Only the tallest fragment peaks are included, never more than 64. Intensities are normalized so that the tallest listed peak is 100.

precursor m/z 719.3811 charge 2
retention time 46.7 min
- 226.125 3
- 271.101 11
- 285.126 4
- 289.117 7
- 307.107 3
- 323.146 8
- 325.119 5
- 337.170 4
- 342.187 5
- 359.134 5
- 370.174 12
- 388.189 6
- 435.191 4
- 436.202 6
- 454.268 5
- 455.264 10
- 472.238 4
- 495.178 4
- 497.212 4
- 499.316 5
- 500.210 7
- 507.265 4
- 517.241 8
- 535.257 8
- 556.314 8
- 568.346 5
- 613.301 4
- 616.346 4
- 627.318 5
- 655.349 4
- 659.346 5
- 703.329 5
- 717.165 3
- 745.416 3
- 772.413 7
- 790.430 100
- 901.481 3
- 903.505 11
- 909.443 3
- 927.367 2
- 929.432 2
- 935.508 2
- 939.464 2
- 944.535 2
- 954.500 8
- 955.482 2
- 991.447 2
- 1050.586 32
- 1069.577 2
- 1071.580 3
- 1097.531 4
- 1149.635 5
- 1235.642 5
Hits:
1. SNSVFIPHGPGAVR - very likely
Mods: none
Formula: C64H100N20O18
Calculated monoisotopic mass: 1436.7524 Da
Cleavages seen: 6 of 13
Source protein: Hypersensitive-induced response protein 2 (HIR2, Q9CAR7)
Protein's organism: Arabidopsis thaliana
Peak assignments: 271.10 [b3-18], 289.12 [b3], 370.17 [b4-18], 388.19 [b4], 517.24 [b5-18], 535.26 [b5], 556.31 [y6], 790.43 [y8], 903.51 [y9], 939.46 [b9], 1050.59 [y10], 1149.64 [y11]

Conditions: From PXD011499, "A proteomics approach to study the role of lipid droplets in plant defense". Species sampled: Arabidopsis thaliana. Sample details: material: leaf lipid droplets. Enzyme: trypsin. Measurements were performed with TripleTOF 5600 as the instrument.